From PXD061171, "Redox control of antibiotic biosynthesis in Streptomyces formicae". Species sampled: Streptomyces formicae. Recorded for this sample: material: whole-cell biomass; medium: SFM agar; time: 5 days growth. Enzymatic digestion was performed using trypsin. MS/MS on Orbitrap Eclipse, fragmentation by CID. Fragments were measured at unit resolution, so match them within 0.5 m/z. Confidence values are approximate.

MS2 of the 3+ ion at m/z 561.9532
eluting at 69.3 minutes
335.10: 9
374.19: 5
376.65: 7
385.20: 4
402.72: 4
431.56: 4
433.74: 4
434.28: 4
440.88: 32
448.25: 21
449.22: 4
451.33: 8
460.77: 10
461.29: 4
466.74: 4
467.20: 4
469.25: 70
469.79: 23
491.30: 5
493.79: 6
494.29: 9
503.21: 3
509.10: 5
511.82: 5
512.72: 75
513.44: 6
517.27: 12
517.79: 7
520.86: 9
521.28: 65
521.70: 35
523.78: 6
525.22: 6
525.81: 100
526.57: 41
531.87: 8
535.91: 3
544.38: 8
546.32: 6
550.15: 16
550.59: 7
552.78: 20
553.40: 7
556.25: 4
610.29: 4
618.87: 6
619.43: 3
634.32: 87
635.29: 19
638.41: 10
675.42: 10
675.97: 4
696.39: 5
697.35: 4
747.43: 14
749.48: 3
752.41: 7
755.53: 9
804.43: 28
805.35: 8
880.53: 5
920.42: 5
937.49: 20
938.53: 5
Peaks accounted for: 335.10 is y2 +C(+57.02)R, 448.25 is y3 +L, 634.32 is y5 +AD, 747.43 is y6 +L, 374.19 is y6++, 804.43 is y7 +G, 402.72 is y7++, 466.74 is y8++ +Q, 523.78 is y9++ +N, 434.28 is b1 +(+304.21)-E, 491.30 is b2 +G, 638.41 is b3 +F, 752.41 is b4 +N, 880.53 is b5 +Q, 440.88 is b5++, 937.49 is b6 +G, 469.25 is b6++, 525.81 is b7++ +L, 618.87 is b9++ +AD, 675.42 is b10++ +L, 755.53 is b11++ +C(+57.02), 449.22 is y3 isotope, 635.29 is y5 isotope, 805.35 is y7 isotope, 938.53 is b6 isotope
First choice: (+304.21)-EGFNQGLADLC(+57.02)R 99%
Monoisotopic mass: 1682.8371 Da
From protein: Glutamate-1-semialdehyde 2,1-aminomutase (hemL, A0A291QDP8)
Stretches of unproven order: A8-D9